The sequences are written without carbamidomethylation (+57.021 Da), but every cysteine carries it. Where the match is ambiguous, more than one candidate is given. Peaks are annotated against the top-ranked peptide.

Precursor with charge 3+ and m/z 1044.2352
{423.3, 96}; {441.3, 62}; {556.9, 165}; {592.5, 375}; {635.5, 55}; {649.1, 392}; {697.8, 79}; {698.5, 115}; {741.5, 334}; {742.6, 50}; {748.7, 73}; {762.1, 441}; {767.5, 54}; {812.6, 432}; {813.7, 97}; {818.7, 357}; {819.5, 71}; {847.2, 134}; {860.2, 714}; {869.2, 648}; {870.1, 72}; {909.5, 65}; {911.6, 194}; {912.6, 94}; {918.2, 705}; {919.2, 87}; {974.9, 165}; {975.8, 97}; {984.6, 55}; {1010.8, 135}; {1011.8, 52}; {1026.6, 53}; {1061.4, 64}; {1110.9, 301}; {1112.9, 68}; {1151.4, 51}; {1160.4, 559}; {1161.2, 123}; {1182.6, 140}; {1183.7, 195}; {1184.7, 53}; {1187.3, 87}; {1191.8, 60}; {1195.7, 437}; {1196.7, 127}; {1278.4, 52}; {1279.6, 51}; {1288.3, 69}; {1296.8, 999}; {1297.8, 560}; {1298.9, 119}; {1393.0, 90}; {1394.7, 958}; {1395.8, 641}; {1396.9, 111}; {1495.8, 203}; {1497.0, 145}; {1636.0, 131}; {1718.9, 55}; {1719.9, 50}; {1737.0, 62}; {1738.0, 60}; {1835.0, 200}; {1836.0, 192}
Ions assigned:
741.5	y7
812.6	y8
911.6	y9
1010.8	y10
1182.6	y12
1394.7	y14
1495.8	y15
748.7	y15²⁺
1835.0	y18
918.2	y18²⁺
984.6	b10
556.9	b11²⁺
1183.7	b12
592.5	b12²⁺
1296.8	b13
649.1	b13²⁺
762.1	b15²⁺
1636.0	b16
818.7	b16²⁺
1737.0	b17
869.2	b17²⁺
1061.4	b21²⁺
1110.9	b22²⁺
1160.4	b23²⁺
1195.7	b24²⁺
1393.0	b28²⁺
1718.9	b17-H2O
860.2	b17-H2O²⁺
1151.4	b23-H2O²⁺
974.9	y19²⁺ or b19²⁺
742.6	y7 M+1
813.7	y8 M+1
912.6	y9 M+1
1011.8	y10 M+1
1184.7	b12 M+1
1395.8	y14 M+1
1497.0	y15 M+1
1719.9	b17-H2O M+1
1836.0	y18 M+1
Proposed peptide: ALVQIHHGGAQALPELTPDGDVVAPSPISLK
Certainty: 99%
Molecular formula: C140H228N38O43
Monoisotopic mass: 3129.6822 Da
Precursor mass error: +0.5 ppm
Share of listed intensity explained: 81%
Bond coverage: 13 of 30
Precursor neutral mass: 3129.684 Da
Stretches of unproven order: A1-A10, P14-E15, P18-D19, G20-D21, P25-I28, S29-K31

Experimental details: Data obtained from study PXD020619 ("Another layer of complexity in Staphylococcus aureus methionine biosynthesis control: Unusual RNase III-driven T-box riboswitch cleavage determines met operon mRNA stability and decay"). Sampled organism(s): Staphylococcus aureus subsp. aureus str. Newman. Sample details: strain: Newman; material: cells; medium: chemically defined medium without methionine; treatment: methionine addition after methionine deprivation; dose: 10 mM methionine; time: 240 min after methionine addition; method: Orbitrap Elite, label-free. Protein digestion was performed with trypsin. Spectra were acquired by CID fragmentation. Fragment m/z values are accurate only to about 0.5.